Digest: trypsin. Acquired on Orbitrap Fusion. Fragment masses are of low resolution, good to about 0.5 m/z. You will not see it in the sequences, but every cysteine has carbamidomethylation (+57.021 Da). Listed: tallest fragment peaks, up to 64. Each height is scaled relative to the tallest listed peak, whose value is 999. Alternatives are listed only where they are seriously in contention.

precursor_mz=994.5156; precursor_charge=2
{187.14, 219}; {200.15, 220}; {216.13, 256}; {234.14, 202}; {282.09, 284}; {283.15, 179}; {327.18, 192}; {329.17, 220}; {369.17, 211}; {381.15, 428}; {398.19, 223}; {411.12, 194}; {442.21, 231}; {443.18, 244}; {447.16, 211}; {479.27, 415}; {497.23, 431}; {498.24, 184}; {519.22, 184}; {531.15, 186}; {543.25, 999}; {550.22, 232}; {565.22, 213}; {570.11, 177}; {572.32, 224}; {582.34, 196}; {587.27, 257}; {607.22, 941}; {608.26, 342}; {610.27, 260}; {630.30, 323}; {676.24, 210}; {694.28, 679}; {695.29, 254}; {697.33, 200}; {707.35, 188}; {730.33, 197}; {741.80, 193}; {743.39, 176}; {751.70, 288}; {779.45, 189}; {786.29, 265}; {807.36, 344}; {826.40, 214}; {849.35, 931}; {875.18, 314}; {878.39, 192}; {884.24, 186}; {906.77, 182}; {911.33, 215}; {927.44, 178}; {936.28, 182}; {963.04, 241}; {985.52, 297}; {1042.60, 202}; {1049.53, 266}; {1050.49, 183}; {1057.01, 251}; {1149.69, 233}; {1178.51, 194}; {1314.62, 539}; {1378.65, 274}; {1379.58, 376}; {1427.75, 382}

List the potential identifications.
LPASQISLEIEISPEM(ox)SK (confidence 0.99)

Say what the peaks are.
mz,ion
216.13,y2-18
234.14,y2
282.09,b3
369.17,b4
381.15,y3
479.27,b5-18
497.23,b5
498.24,b5 isotope
582.34,a6
607.22,y5
608.26,y5 isotope
610.27,b6
676.24,y6-18
694.28,y6
695.29,y6 isotope
697.33,b7
807.36,y7
936.28,y8
985.52,prec-18^2
1049.53,y9
1050.49,y9 isotope
1178.51,y10
1378.65,y12